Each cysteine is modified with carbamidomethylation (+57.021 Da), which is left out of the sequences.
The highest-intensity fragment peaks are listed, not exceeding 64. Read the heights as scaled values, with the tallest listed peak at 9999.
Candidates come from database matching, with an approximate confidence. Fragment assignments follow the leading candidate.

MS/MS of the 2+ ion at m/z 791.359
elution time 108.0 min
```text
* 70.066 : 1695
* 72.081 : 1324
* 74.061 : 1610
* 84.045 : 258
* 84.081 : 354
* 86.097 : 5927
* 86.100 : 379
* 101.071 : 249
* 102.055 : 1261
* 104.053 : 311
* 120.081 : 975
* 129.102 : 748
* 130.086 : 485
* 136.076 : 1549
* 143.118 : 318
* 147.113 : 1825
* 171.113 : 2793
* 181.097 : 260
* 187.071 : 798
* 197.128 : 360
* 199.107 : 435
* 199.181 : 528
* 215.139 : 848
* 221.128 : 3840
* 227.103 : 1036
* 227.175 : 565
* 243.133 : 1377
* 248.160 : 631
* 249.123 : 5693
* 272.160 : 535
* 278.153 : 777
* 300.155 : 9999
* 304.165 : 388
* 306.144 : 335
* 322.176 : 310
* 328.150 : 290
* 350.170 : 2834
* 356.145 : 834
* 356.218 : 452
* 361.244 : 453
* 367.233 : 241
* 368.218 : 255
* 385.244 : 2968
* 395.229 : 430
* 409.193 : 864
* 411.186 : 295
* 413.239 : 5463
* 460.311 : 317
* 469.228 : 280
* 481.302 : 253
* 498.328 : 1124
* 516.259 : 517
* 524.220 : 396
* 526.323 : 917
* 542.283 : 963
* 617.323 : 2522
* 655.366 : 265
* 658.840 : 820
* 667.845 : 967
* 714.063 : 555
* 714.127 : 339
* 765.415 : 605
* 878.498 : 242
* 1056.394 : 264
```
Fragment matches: 84.045 -> imm(E-18), 84.081 -> imm(K-17), 86.097 -> imm(L/I), 102.055 -> imm(E), 104.053 -> imm(M), 129.102 -> y1-18, 130.086 -> y1-17, 143.118 -> a2, 147.113 -> y1, 171.113 -> b2, 187.071 -> int GE, 199.181 -> int II-28, 215.139 -> int EI-28, 227.175 -> int II, 243.133 -> int EI, 272.160 -> a3, 278.153 -> y2, 300.155 -> b3, 356.218 -> int EII, 385.244 -> a4, 395.229 -> b4-18, 409.193 -> y3, 413.239 -> b4, 498.328 -> a5, 524.220 -> y4, 526.323 -> b5, 655.366 -> b6, 1056.394 -> y8
Best match: LGEIIEGCWDMMK (very strong)
Modified residues: only the fixed ones
Molecular formula: C68H108N16O21S3
Share of listed intensity explained: 55%
Bond coverage: 9 of 12
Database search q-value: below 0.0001
Protein's organism: Cryptococcus neoformans
Neutral mass: 1580.703 Da
Likely co-fragmented peptide: TFTPEEISSMVLTK/2 at m/z 791.91, with 248.160 -> y2, 249.123 -> b2, 350.170 -> b3, 361.244 -> y3, 460.311 -> y4, 765.415 -> y7, 878.498 -> y8

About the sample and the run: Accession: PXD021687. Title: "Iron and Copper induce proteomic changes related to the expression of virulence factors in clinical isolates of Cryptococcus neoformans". organism=Cryptococcus neoformans VNI. Protein digestion was performed with trypsin. MS/MS acquired on Q Exactive HF.